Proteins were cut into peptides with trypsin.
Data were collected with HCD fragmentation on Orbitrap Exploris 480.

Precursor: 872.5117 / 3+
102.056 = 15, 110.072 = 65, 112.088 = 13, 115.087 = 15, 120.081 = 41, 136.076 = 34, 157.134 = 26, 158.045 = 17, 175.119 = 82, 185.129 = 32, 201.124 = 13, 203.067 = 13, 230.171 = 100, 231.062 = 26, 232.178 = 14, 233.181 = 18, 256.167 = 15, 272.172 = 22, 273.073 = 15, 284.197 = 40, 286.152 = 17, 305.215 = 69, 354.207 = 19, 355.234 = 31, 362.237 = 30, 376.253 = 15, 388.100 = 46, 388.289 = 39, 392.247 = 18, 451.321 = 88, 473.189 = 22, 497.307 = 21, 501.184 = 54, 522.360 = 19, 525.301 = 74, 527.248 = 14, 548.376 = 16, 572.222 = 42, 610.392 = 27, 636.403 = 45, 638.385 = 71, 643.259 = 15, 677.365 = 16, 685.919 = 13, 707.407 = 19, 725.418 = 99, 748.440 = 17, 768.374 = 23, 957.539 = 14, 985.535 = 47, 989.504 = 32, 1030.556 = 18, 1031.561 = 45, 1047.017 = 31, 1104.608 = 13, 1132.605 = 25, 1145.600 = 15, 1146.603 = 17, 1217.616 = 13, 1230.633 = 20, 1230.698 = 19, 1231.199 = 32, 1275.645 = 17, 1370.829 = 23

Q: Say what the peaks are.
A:
* 451.321 = y1 +K(+304.21)
* 636.403 = y3 +GQ
* 1370.829 = y7
* 685.919 = y7^2+
* 362.237 = b1 +(+304.21)-G
* 525.301 = b2 +Y
* 638.385 = b3 +I
* 725.418 = b4 +S
* 985.535 = b6 +PY
* 1132.605 = b7 +F
* 707.407 = b4-H2O
* 497.307 = a2
* 610.392 = a3
* 957.539 = a6
* 1104.608 = a7
* 120.081 = imm(F)
* 136.076 = imm(Y)
* 305.215 = intact tag

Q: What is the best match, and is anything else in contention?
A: (+304.21)-GYISPYFINTSK(+304.21)GQK(+304.21) [99%]

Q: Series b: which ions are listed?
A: b1, b2, b3, b4, b6 and b7.

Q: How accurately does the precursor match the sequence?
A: Since the calculated m/z is 872.5053, the error works out to +7.3 ppm.

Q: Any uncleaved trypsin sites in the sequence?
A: 1: after K12.